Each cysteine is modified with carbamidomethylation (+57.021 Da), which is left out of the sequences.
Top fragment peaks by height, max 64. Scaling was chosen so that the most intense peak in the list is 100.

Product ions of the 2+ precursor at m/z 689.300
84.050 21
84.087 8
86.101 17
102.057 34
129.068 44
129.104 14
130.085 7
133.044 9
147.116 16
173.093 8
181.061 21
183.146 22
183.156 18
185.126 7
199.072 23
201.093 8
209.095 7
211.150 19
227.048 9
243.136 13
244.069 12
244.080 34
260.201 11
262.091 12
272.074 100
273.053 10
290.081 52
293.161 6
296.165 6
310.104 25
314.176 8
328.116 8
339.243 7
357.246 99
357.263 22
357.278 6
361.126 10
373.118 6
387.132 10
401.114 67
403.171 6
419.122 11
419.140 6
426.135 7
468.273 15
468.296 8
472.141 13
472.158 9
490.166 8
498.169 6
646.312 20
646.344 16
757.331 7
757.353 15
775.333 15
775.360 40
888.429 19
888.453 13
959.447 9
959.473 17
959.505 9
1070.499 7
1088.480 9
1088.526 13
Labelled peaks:
y(1)-17	130.085
imm C(cam)	133.044
internal AI	185.126
y(2)	260.201
a(2)	262.091
b(2)-18	272.074
b(2)	290.081
y(3)	357.246
internal CEP	387.132
b(3)-18	401.114
b(3)	419.122
y(4)-18	468.273
b(4)-18	472.158
b(4)	490.166
y(5)	646.312
y(6)-18	757.353
y(6)	775.360
y(7)	888.453
y(8)	959.473
y(9)-18	1070.499
y(9)	1088.526
First choice: ECEAIECEPIK, 99%
Modified residues: only the fixed ones; Theoretical neutral mass: 1376.5952 Da; Matched intensity: 48%; Backbone bonds with an ion: 7 of 10; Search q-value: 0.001; From protein: NADH dehydrogenase (BIZ48_04810, A0A1Q9J9H5); Position in protein: 729-739; Organism: Helicobacter pylori; Measured neutral mass: 1376.585 Da; Order not shown by the fragments: E1-C2, C7-E8, I10-K11

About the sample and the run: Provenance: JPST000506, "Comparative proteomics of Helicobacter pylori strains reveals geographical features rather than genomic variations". Experimental condition: organism: Helicobacter pylori. Digestion was done with trypsin.